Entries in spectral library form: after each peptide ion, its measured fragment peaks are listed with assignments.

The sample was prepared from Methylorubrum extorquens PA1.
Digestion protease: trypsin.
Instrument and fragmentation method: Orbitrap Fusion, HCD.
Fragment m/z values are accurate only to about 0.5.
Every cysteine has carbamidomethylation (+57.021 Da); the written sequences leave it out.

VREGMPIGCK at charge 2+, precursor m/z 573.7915
```
'129.23','154' "y1-H2O"
'130.11','145'
'133.10','82'
'147.21','282' "y1"
'183.17','39'
'218.04','35'
'239.11','155' "b2-NH3"
'256.20','71' "b2"
'273.14','70'
'285.26','44'
'289.21','98' "y2-H2O"
'290.25','42'
'307.18','183' "y2"
'335.64','152'
'357.25','39' "a3"
'364.11','517' "y3"
'365.10','53' "y3 M+1"
'378.22','65'
'392.28','76'
'407.01','43'
'420.79','71'
'428.25','64'
'432.09','38'
'441.25','45'
'442.27','95' "b4"
'443.28','51'
'444.44','44'
'445.20','36'
'446.34','67' "y8++"
'475.12','38'
'477.32','91' "y4"
'487.31','69'
'497.26','123'
'498.42','51'
'517.49','40'
'519.39','57'
'521.18','79'
'524.34','55' "y9++"
'525.07','39'
'528.42','187'
'529.27','37'
'545.35','1000' "a5"
'546.34','299'
'556.38','172' "b5-NH3 or y5-H2O"
'565.31','54'
'565.95','47'
'670.48','44' "b6"
'705.52','38' "y6"
'727.17','35'
'755.49','231' "a7"
'756.45','75'
'783.51','355' "b7"
'784.55','84' "b7 M+1"
'796.52','88'
'797.75','37'
'840.55','329' "b8"
'841.49','66' "b8 M+1"
'891.49','54' "y8"
'909.55','80'
'972.63','71'
'973.58','55'
'1000.55','160' "b9"
'1001.52','61' "b9 M+1"
'1018.70','112'
```
Conf.: 99%